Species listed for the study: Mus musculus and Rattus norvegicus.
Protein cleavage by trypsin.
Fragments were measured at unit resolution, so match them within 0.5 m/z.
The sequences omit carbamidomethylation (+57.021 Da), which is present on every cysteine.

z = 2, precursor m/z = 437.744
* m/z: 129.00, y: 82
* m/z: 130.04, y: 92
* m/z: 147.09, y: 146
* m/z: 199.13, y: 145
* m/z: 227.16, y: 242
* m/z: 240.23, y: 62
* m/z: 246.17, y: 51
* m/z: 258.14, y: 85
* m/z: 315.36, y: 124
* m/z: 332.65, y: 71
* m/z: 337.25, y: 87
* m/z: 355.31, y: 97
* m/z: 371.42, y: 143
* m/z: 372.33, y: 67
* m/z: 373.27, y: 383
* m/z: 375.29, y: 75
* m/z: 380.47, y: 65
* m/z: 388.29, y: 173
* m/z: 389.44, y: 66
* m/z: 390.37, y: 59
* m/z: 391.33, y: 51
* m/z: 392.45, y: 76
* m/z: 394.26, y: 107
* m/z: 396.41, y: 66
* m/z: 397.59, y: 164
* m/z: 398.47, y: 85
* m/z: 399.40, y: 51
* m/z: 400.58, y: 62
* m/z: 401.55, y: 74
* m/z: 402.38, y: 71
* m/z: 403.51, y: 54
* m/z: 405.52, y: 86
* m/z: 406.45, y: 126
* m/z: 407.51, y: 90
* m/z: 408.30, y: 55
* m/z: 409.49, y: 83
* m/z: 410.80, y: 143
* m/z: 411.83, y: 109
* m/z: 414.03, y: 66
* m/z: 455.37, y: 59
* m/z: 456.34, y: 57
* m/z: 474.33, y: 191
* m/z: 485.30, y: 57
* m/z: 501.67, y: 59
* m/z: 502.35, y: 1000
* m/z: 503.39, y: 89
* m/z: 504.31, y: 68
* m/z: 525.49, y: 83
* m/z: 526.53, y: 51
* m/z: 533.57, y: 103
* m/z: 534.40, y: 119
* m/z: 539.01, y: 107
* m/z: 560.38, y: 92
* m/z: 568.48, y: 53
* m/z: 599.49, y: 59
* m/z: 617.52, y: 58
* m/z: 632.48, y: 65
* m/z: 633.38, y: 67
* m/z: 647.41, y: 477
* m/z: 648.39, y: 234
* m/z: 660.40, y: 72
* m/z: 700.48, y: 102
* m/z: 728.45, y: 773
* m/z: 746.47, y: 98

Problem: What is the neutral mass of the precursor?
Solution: Using (m/z − 1.00728) × 2, the mass is 873.473 Da.

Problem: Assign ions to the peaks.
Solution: 147.09 (y1) | 373.27 (y3) | 617.52 (y5) | 258.14 (b2) | 371.42 (b3) | 502.35 (b4) | 599.49 (b5) | 728.45 (b6) | 240.23 (b2-H2O) | 485.30 (b4-NH3) | 474.33 (a4) | 700.48 (y6-H2O or a6) | 503.39 (b4 M+1)

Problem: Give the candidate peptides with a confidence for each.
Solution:
- RTLMPEK (confidence 0.99)

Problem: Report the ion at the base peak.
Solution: m/z 502.35 is b4: the first 4 residues (RTLM), charge 1+.